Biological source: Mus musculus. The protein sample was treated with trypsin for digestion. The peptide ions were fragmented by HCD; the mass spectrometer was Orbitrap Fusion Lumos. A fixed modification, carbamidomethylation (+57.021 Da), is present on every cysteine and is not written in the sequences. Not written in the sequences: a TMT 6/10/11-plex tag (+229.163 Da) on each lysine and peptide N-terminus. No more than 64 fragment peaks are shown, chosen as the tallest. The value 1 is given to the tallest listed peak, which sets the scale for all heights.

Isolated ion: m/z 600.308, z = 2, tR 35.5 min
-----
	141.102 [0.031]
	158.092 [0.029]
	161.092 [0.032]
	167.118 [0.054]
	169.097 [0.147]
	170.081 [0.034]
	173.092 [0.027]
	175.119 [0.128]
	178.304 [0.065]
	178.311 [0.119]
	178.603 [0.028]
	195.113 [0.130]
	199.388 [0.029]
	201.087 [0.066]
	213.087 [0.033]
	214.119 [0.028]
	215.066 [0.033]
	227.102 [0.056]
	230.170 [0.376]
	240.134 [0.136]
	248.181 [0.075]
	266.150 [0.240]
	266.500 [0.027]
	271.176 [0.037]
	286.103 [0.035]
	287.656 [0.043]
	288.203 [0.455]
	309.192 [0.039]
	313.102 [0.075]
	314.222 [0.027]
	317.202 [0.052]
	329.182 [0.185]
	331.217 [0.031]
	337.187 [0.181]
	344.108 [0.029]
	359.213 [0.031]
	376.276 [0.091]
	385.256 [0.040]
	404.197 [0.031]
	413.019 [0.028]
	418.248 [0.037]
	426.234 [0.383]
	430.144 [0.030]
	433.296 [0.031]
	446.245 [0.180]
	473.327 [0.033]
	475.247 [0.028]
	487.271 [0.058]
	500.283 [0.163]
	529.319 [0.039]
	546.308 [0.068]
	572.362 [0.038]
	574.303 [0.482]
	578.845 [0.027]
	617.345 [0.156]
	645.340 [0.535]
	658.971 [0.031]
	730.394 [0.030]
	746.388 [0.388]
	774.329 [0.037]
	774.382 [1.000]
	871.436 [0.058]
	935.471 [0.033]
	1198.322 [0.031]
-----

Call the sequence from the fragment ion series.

The neutral mass is 1198.601 Da for the 2+ precursor at m/z 600.308.

y ladder (C-terminus first), start = water + proton (19.018):
y2 161.092: +142.074 = a gap consistent with A + A
y4 329.182: +168.090 = perhaps A + P (order unknown)
y5 426.234: +97.052 = P
From the end of the y ladder to the whole peptide (MH+): 773.37 = unidentified residues

b-ion series, N-terminus onward, starting at 1.007 (a proton):
b1 317.202: +316.195 = S with the terminal +229.16
b2 446.245: +129.043 = E
b3 574.303: +128.058 = Q
b4 645.340: +71.037 = A
b5 774.382: +129.042 = E
b6 871.436: +97.054 = P

That gives SEQAEP[168.090][142.074]; these steps do not settle the rest.

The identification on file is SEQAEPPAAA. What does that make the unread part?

PA accounts for the 168.090 gap (calc. 168.090).
AA accounts for the 142.074 gap (calc. 142.074).
Peptide mass: 1198.603 Da (calculated).

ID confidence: 0.99
Ions assigned: 774.38 (b5+), 645.34 (b4+), 574.30 (b3+), 746.39 (a5+), 426.23 (y5+), 230.17 (intact tag), 266.15 (PPA internal), 329.18 (y4+), 337.19 (PPAA internal), 446.25 (b2+), 617.35 (a4+), 169.10 (PA internal), 240.13 (PAA internal), 195.11 (PP internal), 546.31 (a3+), 201.09 (AE internal), 871.44 (b6+), 227.10 (EP internal), 167.12 (PP-CO internal), 317.20 (b1+), 418.25 (a2+), 161.09 (y2+), 141.10 (PA-CO internal), 214.12 (y3-H2O+), 173.09 (AE-CO internal)